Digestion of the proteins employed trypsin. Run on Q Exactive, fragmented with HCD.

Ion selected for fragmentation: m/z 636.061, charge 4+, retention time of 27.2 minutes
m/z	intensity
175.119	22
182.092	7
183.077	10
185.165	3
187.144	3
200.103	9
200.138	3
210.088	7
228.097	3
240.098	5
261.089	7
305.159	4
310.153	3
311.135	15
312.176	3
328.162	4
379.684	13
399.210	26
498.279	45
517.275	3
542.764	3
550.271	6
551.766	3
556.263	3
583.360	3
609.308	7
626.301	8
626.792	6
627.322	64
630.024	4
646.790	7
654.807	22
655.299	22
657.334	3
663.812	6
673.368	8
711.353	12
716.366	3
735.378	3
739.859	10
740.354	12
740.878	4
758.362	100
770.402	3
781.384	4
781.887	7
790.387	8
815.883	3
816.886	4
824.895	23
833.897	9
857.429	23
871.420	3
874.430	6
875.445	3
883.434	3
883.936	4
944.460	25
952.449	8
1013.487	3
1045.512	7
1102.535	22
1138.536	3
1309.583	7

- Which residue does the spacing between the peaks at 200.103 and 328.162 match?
  Observed 128.059, residue mass 128.059, matched to glutamine (Q).

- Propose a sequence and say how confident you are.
  QAQQELRDWNGLGTSVMEVSHR, firm

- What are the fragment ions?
  y6	758.362
y5	627.322
y4	498.279
y3	399.210
y8	944.460
y7	857.429
b11-H2O^2	654.807
y1	175.119
y10	1102.535
b11-NH3^2	655.299
b3-NH3	311.135
y6^2	379.684
b12-H2O^2	711.353
y6-H2O	740.354
b2-NH3	183.077
b13-H2O^2	739.859
b2	200.103
b15-H2O^2	833.897
b8-NH3	952.449
b10-H2O^2	626.301
b14-H2O^2	790.387
ME internal	261.089
b11-NH3	1309.583
y9	1045.512
y5-H2O	609.308
b2-H2O	182.092
b10-NH3^2	626.792
b11^2	663.812
b3	328.162
y20^3	781.384
y5-H2O^2	305.159
b16-NH3^2	883.936
y2	312.176
y10^2	551.766
b9-NH3	1138.536
b18-H2O^2	1013.487
b16-H2O^2	883.434
b3-H2O	310.153
y10-H2O^2	542.764

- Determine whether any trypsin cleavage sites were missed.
  The sequence shows 1: after R7.

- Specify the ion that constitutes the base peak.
  m/z 758.362 = y6; the last 6 residues (MEVSHR), charge 1+.

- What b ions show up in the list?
  b2, b3 and b11.